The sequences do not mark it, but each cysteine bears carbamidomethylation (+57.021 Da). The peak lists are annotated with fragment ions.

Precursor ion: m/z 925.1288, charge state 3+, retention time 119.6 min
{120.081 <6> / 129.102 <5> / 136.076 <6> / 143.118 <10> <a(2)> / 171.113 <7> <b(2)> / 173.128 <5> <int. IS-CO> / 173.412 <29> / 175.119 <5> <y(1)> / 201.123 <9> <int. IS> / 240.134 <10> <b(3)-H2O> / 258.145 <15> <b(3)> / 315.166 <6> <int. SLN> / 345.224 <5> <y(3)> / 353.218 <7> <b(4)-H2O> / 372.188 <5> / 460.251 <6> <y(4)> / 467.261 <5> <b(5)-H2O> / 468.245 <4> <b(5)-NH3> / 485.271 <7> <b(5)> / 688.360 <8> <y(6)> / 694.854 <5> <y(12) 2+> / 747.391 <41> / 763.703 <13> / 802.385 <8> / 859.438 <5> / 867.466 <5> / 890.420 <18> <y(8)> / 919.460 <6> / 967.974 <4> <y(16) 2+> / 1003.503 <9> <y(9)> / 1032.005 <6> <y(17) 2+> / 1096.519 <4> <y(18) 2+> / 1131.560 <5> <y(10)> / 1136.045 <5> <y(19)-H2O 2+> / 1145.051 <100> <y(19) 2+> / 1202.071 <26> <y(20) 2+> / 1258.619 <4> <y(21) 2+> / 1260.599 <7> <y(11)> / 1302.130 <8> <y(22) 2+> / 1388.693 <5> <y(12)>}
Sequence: GISLNPEQW[Dioxidation]SQLKEQISDIDDAVR
Estimated probability: 0.85
Modified residues: dioxidation on W9
Elemental formula: C118H189N33O44
Calculated monoisotopic mass: 2772.3566 Da
Bond coverage: 16 of 23
Source protein: Activated RNA polymerase II transcriptional coactivator p15 (SUB1, P53999)
Observed mass: 2772.365 Da

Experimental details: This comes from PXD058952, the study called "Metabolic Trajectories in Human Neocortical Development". In terms of species, the sample is from Homo sapiens. The digesting enzyme was trypsin. Instrument = Orbitrap Fusion; fragmentation = HCD.